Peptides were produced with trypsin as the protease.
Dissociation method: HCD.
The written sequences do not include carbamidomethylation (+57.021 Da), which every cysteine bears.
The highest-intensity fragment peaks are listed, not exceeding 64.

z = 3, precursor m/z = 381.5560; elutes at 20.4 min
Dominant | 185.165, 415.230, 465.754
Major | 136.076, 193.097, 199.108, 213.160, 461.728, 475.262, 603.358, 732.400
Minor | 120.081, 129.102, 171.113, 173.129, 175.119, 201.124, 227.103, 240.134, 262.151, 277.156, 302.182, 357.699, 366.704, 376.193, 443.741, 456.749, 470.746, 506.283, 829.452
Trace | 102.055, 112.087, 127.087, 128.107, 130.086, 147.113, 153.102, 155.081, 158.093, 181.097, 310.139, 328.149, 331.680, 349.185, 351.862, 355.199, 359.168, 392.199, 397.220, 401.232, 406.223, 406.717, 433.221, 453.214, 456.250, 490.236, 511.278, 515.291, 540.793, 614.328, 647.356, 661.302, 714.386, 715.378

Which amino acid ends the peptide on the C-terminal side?
Arginine (R).

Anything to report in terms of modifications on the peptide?
No reportable modification.

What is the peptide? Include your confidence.
LVTPEKVNSR (confidence 99%)

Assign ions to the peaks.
[(102.055, "imm(E)"), (112.087, "imm(R-NH3)"), (158.093, "y1-NH3"), (171.113, "int(TP-CO)"), (173.129, "int(VT-CO)"), (175.119, "y1"), (181.097, "int(TP-H2O)"), (185.165, "a2"), (199.108, "int(TP)"), (201.124, "int(VT)"), (213.160, "b2"), (227.103, "int(PE)"), (262.151, "y2"), (277.156, "y7 3+"), (302.182, "y5 2+"), (310.139, "int(TPE-H2O)"), (328.149, "int(TPE)"), (355.199, "int(PEK)"), (357.699, "y6-H2O 2+"), (359.168, "y3-NH3"), (366.704, "y6 2+"), (376.193, "y3"), (406.223, "y7-H2O 2+"), (406.717, "y7-NH3 2+"), (415.230, "y7 2+"), (456.749, "y8-H2O 2+"), (465.754, "y8 2+"), (475.262, "y4"), (506.283, "y9-H2O 2+"), (515.291, "y9 2+"), (603.358, "y5"), (714.386, "y6-H2O"), (715.378, "y6-NH3"), (732.400, "y6"), (829.452, "y7")]